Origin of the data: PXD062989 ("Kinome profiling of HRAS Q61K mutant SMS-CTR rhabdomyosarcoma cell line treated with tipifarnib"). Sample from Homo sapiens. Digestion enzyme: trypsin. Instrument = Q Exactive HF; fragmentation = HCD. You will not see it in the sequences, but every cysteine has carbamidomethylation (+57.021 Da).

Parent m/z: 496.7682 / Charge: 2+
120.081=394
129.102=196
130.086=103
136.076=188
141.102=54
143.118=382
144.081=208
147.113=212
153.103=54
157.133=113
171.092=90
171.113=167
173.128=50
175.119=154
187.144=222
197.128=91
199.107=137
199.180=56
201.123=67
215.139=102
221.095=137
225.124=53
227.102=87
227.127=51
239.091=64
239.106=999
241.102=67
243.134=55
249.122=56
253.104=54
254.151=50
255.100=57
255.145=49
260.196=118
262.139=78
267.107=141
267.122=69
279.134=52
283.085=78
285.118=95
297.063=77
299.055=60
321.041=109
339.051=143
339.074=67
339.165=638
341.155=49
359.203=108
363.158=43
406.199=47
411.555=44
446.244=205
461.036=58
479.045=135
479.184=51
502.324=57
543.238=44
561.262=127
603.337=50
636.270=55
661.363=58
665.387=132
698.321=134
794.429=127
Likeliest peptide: TPEYLELK
Probability correct: 99%
Calculated monoisotopic mass: 991.5226 Da
Precursor error: -0.8 ppm
Matched intensity: 20%
Cleavages seen: 6 of 7
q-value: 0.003
Neutral mass: 991.522 Da
Peptide ends: one end was not made by the enzyme
Order not fixed by the main ion series: L5-E6
Interpreted peaks:
* 147.113 = y1+
* 446.244 = y7++
* 129.102 = y1-H2O+
* 136.076 = immonium Y
* 171.113 = a2+
* 199.107 = b2+
* 665.387 = y5+
* 794.429 = y6+
* 260.196 = y2+
* 130.086 = y1-NH3+
* 502.324 = y4+